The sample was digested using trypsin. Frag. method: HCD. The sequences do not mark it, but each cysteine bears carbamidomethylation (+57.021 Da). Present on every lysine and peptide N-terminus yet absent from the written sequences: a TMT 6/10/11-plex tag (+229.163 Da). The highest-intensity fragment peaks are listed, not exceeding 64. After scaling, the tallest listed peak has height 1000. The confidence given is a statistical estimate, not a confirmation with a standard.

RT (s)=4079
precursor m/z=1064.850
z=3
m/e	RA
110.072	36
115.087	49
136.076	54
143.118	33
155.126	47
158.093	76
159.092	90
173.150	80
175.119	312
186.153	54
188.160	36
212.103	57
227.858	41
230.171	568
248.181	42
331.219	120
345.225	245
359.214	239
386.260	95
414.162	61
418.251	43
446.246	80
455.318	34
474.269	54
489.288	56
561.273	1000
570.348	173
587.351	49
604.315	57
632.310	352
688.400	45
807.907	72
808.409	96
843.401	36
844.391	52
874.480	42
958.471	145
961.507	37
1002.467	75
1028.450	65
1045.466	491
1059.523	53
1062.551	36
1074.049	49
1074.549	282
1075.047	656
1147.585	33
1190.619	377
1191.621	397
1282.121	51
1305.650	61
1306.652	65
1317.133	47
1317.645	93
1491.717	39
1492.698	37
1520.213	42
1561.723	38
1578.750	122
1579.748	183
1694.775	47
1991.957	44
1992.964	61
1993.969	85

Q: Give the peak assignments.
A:
175.119,y1 +R
345.225,y3 +GL
474.269,y4 +E
587.351,y5 +L
688.400,y6 +T
874.480,y7 +W
961.507,y8 +S
1062.551,y9 +T
1190.619,y11 +GA
1305.650,y12 +N[Deamidated]
1491.717,y14 +GE
1578.750,y15 +S
1074.549,y18++ +PKD
359.214,b1 +E
446.246,b2 +S
561.273,b3 +D
632.310,b4 +A
843.401,b6 +PN
1045.466,b8 +SD
807.907,b11++ +PKD
158.093,y1-NH3
1561.723,y15-NH3
331.219,a1
418.251,a2
604.315,a4
212.103,PN internal
414.162,PNSD internal
455.318,PK internal
570.348,DPK internal
159.092,immonium W
230.171,intact tag
808.409,b11++ isotope
1075.047,y18++ isotope
1191.621,y11 isotope
1306.652,y12 isotope
1579.748,y15 isotope

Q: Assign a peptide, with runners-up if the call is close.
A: ESDAPNSDPKDSGEN[Deamidated]GATSWTLEGLR
Conf.: 99%